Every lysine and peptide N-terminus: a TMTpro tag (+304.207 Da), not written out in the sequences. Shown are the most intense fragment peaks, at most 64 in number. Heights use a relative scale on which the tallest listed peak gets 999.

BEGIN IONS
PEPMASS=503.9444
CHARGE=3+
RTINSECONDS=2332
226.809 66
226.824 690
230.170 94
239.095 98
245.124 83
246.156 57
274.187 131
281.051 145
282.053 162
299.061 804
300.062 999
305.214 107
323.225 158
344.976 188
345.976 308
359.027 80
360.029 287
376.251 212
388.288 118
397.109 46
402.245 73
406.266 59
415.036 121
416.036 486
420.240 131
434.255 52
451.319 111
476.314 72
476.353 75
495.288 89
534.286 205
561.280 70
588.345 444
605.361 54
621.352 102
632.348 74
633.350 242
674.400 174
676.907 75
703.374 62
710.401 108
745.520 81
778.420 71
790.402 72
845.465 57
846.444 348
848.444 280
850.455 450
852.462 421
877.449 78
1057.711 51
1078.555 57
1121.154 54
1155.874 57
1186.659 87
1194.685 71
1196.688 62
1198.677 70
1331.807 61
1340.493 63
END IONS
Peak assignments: 246.16 -> y2 +AR, 402.25 -> y4 +VG, 703.37 -> y7 +TAE, 790.40 -> y8 +S, 406.27 -> b1 +T, 621.35 -> b3 +NT, 305.21 -> intact tag
Plausible peptides:
  TNTVSTAEVGAR: 90%
PTMs: only the fixed ones
Elemental formula: C56[13C]7H109N17[15N]2O23
Calculated monoisotopic mass: 1508.8119 Da
Precursor error: -0.4 ppm
Backbone bonds with an ion: 6 of 11
Residues whose order the peaks leave open: N2-T3, T6-E8, V9-G10, A11-R12

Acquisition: Peptides were generated by digestion with trypsin. The instrument used was Orbitrap Fusion Lumos.